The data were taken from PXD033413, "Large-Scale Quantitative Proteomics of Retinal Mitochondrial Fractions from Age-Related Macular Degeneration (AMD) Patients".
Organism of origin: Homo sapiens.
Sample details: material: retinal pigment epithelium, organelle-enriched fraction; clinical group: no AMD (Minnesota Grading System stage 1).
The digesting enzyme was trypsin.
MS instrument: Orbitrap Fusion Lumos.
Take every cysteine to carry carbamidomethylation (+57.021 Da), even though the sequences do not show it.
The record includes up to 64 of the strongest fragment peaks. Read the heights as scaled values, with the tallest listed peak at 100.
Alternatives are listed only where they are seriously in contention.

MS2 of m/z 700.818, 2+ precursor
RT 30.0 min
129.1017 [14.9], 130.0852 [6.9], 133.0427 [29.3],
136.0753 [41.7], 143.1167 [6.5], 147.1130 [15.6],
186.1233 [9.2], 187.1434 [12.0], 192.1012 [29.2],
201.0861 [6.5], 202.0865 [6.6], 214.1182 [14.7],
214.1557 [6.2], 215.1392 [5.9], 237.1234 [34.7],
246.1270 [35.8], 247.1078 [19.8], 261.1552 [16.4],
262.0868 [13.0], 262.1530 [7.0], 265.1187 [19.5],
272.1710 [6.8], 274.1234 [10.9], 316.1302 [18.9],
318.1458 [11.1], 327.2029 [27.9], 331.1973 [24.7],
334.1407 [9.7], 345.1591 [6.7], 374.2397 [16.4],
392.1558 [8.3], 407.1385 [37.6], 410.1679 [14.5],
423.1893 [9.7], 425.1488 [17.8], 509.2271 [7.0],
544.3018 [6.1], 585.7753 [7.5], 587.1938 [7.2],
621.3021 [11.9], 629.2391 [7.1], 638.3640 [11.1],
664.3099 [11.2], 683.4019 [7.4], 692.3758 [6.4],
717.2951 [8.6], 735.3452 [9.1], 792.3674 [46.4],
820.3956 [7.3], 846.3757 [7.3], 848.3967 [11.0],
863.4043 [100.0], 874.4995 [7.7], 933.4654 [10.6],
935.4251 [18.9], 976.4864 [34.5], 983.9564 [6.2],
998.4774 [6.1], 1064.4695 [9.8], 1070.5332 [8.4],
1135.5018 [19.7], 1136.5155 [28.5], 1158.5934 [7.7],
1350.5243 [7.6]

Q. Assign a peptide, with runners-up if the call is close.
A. {"YTCIAGNSCNIK": "99%"}

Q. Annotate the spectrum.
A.
129.1017 → y1-18
130.0852 → y1-17
133.0427 → C(cam) immonium
136.0753 → Y immonium
147.1130 → y1
237.1234 → a2
246.1270 → internal-CI-28
247.1078 → b2-18
262.0868 → internal-TC
265.1187 → b2
274.1234 → internal-CI
345.1591 → internal-CIA
374.2397 → y3
407.1385 → b3-18
425.1488 → b3
621.3021 → y5
735.3452 → y6
792.3674 → y7
846.3757 → y8-17
863.4043 → y8
976.4864 → y9
1136.5155 → y10
Further peaks fit a co-eluting peptide: YTAESSDTLCPR (2+), giving y2 272.1710, y7 848.3967, y8 935.4251, y9 1064.4695, y10 1135.5018